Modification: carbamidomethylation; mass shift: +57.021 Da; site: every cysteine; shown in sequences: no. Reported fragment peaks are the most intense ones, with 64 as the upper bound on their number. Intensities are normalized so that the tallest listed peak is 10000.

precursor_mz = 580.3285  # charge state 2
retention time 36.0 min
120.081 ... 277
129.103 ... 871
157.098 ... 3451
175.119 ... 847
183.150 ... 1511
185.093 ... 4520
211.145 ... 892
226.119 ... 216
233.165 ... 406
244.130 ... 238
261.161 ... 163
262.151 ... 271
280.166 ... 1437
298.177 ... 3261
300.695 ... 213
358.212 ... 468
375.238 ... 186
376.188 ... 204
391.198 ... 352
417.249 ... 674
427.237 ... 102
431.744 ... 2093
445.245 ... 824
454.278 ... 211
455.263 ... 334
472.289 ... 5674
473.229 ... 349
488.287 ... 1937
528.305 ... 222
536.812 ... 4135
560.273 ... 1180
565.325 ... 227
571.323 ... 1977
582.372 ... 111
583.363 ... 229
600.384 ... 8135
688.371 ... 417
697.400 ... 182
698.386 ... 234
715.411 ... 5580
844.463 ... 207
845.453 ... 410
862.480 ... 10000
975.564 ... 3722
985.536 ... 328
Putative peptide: SPIFDKPLSR (0.99)
PTMs: none
Chemical formula: C53H86N14O15
Calculated mass: 1158.6397 Da
Protein match: Cyclin-dependent kinase 16 (CDK16, Q00536)
Protein positions: 138-147
Taxon: Homo sapiens
Precursor neutral mass: 1158.642 Da
Order not fixed by the main ion series: none
Interpreted peaks: {"120.08": "imm. F", "157.10": "a2", "175.12": "y1", "183.15": "int(PI-CO)", "185.09": "b2", "211.15": "int(PI)", "233.17": "int(IF-CO)", "244.13": "int(DK)", "261.16": "int(IF)", "262.15": "y2", "280.17": "b3-H2O", "298.18": "b3", "300.70": "y5(2+)", "358.21": "y6(2+)", "375.24": "y3", "376.19": "int(IFD)", "391.20": "int(FDK)", "417.25": "a4", "427.24": "b4-H2O", "431.74": "y7(2+)", "445.25": "b4", "454.28": "y4-H2O", "455.26": "y4-NH3", "472.29": "y4", "488.29": "y8(2+)", "536.81": "y9(2+)", "560.27": "b5", "571.32": "p-H2O(2+)", "582.37": "y5-H2O", "583.36": "y5-NH3", "600.38": "y5", "688.37": "b6", "697.40": "y6-H2O", "698.39": "y6-NH3", "715.41": "y6", "844.46": "y7-H2O", "845.45": "y7-NH3", "862.48": "y7", "975.56": "y8", "985.54": "b9"}

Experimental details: Sample species: Homo sapiens. Fragmented by HCD.